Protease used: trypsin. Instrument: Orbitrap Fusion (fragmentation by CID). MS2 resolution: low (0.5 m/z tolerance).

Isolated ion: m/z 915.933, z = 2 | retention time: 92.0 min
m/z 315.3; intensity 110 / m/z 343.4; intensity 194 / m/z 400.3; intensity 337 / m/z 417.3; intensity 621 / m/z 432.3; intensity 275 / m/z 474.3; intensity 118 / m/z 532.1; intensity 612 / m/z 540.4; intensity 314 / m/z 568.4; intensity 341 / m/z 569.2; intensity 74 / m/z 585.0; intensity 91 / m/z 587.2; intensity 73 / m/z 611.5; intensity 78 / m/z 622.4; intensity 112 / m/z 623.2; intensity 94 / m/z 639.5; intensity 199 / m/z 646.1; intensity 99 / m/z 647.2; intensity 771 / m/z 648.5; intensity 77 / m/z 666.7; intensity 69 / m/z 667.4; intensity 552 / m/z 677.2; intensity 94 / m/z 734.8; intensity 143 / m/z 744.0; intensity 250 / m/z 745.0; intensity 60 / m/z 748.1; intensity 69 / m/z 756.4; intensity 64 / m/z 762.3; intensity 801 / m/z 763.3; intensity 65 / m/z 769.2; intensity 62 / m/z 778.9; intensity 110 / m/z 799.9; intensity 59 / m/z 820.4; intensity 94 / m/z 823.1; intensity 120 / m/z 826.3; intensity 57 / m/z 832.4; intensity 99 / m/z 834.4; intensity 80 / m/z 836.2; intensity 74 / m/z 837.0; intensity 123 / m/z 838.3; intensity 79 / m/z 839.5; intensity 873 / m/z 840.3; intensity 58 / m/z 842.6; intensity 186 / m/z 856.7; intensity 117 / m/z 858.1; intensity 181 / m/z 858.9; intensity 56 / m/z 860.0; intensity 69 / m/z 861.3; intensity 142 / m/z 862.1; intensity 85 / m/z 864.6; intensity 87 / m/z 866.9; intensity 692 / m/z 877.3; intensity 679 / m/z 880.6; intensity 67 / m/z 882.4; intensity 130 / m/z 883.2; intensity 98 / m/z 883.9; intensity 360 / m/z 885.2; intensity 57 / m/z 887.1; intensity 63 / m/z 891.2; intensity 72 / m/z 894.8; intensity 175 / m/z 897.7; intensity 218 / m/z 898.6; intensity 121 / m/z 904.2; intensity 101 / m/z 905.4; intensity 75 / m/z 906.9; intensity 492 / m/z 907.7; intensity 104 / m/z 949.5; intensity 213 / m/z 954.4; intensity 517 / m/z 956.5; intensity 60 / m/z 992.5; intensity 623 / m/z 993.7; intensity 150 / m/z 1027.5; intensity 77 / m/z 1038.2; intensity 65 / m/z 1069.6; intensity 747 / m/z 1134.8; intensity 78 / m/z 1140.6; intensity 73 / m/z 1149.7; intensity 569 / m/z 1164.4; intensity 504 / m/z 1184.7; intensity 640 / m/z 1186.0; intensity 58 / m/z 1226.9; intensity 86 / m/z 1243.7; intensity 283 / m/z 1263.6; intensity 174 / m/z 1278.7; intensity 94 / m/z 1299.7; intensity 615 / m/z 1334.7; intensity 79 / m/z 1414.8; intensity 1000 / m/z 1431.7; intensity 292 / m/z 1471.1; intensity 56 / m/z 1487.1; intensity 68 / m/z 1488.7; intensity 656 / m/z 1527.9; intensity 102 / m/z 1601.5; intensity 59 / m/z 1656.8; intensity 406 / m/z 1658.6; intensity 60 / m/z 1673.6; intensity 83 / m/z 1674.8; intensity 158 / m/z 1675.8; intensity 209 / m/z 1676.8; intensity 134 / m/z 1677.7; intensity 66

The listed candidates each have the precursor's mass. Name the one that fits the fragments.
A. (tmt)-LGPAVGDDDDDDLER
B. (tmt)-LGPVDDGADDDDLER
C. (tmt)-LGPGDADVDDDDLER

Answer: A

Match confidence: confident
Marked peaks: y3 417.3, y4 532.1, y5 647.2, y6 762.3, y7 877.3, y8 992.5, y10 1164.4, y11 1263.6, y12 1334.7, y13 1431.7, y14 1488.7, b1 343.4, b2 400.3, b4 568.4, b5 667.4, b7 839.5, b8 954.4, b9 1069.6, b10 1184.7, b11 1299.7, b12 1414.8, b13 1527.9, b14 1656.8, a1 315.3, a4 540.4, a5 639.5, p-H2O^2 906.9, b4 iso1 569.2, y6 iso1 763.3, b7 iso1 840.3